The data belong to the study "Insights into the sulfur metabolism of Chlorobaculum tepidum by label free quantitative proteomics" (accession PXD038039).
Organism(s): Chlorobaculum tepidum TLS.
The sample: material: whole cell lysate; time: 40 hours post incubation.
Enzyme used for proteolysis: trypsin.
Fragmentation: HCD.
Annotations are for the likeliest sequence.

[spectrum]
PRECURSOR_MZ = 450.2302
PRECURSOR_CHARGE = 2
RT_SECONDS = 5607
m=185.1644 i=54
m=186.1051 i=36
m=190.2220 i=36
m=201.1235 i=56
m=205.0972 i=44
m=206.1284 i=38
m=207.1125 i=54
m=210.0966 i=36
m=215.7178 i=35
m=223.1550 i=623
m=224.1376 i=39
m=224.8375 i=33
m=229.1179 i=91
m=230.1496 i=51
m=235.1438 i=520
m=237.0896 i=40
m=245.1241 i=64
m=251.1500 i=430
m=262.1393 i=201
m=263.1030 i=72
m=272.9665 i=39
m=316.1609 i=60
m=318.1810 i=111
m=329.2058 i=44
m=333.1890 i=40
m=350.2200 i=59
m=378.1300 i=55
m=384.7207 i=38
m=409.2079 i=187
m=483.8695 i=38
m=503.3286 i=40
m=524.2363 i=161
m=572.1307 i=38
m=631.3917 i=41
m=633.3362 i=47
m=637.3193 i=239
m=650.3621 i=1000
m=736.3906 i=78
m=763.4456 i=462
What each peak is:
| m/z | ion |
|---|---|
| 235.1438 | a(2) |
| 262.1393 | y(2) |
| 378.1300 | DFD internal |
| 409.2079 | y(3) |
| 524.2363 | y(4) |
| 637.3193 | y(5) |
| 736.3906 | y(6) |
Suggested sequence: YVIDFDK
Reliability: very strong, 99%
Molecular formula: C43H62N8O13
Mass error: +2.5 ppm
Intensity explained: 27%
From protein: P840 reaction center 17 kDa protein (pscD, Q8KEP5)
Protein positions: 101-107
Measured neutral mass: 898.446 Da